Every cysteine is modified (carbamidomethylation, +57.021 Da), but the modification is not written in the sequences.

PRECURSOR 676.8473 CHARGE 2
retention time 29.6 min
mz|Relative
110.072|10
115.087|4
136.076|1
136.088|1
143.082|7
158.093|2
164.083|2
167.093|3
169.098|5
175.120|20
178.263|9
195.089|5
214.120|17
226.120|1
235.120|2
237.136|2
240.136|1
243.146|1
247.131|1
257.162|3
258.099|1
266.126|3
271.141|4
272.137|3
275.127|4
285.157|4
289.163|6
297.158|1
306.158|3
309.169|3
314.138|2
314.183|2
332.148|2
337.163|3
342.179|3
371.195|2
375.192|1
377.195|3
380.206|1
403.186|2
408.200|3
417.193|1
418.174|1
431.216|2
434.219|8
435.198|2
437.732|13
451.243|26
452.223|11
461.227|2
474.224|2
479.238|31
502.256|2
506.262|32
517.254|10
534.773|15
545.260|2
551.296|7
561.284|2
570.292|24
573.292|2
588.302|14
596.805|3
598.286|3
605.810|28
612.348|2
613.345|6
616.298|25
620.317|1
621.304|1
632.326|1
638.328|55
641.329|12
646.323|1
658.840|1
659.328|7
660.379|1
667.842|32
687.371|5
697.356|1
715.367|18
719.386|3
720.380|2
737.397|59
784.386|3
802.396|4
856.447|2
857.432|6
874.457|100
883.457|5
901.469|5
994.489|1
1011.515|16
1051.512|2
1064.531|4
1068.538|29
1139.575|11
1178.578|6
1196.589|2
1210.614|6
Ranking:
- AAAAGHHVSVYNR | 0.99
Mods: none | Monoisotopic mass: 1351.6745 Da | Error: +4.1 ppm | Intensity explained: 90% | Measured neutral mass: 1351.680 Da | Order taken from the database: none
Annotation:
175.120 y1
289.163 y2
452.223 y3
551.296 y4
638.328 y5
737.397 y6
874.457 y7
437.732 y7++
1011.515 y8
506.262 y8++
1068.538 y9
534.773 y9++
1139.575 y10
570.292 y10++
1210.614 y11
605.810 y11++
641.329 y12++
143.082 b2
214.120 b3
285.157 b4
342.179 b5
479.238 b6
616.298 b7
715.367 b8
802.396 b9
901.469 b10
1064.531 b11
1178.578 b12
158.093 y1-NH3
272.137 y2-NH3
434.219 y3-H2O
435.198 y3-NH3
620.317 y5-H2O
621.304 y5-NH3
719.386 y6-H2O
856.447 y7-H2O
857.432 y7-NH3
994.489 y8-NH3
1051.512 y9-NH3
561.284 y10-H2O++
596.805 y11-H2O++
632.326 y12-H2O++
461.227 b6-H2O
598.286 b7-H2O
697.356 b8-H2O
784.386 b9-H2O
883.457 b10-H2O
115.087 a2
257.162 a4
314.183 a5
451.243 a6
588.302 a7
687.371 a8
667.842 parent-H2O++
167.093 internal GH-CO
195.089 internal GH
237.136 internal HV
247.131 internal HH-CO
266.126 internal AGH
271.141 internal AAAG
275.127 internal HH
332.148 internal GHH
337.163 internal AAGH
403.186 internal AGHH
431.216 internal GHHV
110.072 Imm-H
136.076 Imm-Y

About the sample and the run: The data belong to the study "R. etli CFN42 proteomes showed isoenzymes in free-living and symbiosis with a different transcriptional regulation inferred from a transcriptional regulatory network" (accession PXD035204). The sample is from Rhizobium etli CFN 42. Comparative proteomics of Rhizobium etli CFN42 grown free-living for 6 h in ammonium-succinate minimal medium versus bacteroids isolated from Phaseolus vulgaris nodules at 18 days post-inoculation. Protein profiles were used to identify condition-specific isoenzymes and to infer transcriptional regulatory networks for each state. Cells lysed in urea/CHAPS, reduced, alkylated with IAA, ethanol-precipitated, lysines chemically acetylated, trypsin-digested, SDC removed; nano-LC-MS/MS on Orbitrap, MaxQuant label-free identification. Conditions of this sample: strain: CFN42; material: bacteroids from root nodules; setting: symbiosis with Phaseolus vulgaris; time: 18 days post-inoculation. The proteins had been digested by trypsin. The peptide ions were fragmented by HCD; the mass spectrometer was LTQ.